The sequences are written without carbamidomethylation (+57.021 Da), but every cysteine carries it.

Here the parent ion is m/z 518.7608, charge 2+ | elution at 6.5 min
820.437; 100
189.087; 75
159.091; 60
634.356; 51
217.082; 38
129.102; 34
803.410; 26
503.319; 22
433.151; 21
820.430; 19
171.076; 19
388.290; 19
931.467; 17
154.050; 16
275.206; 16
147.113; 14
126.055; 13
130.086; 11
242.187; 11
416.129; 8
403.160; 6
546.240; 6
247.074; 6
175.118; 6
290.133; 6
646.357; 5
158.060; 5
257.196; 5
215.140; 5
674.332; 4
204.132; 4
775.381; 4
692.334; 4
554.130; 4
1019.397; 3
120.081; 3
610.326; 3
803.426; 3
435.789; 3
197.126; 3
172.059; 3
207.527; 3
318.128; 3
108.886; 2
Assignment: SEWMDLKK
Est. probability: 99%
Chemical formula: C46H73N11O14S
Calculated monoisotopic mass: 1035.5059 Da
Intensity explained: 79%
Order not shown by the fragments: S1-E2
Peaks accounted for:
| m/z | ion |
|---|---|
| 147.113 | y1 |
| 275.206 | y2 |
| 388.290 | y3 |
| 503.319 | y4 |
| 634.356 | y5 |
| 820.437 | y6 |
| 217.082 | b2 |
| 403.160 | b3 |
| 129.102 | y1-H2O |
| 130.086 | y1-NH3 |
| 257.196 | y2-H2O |
| 803.410 | y6-NH3 |
| 931.467 | y7-H2O |
| 189.087 | a2 |
| 242.187 | internal LK |
| 247.074 | internal MD |
| 290.133 | internal WM-CO |
| 318.128 | internal WM |
| 433.151 | internal WMD |
| 546.240 | internal WMDL |
| 159.091 | imm(W) |

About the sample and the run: Proteolysis was carried out with trypsin. The instrument used was Orbitrap Fusion Lumos.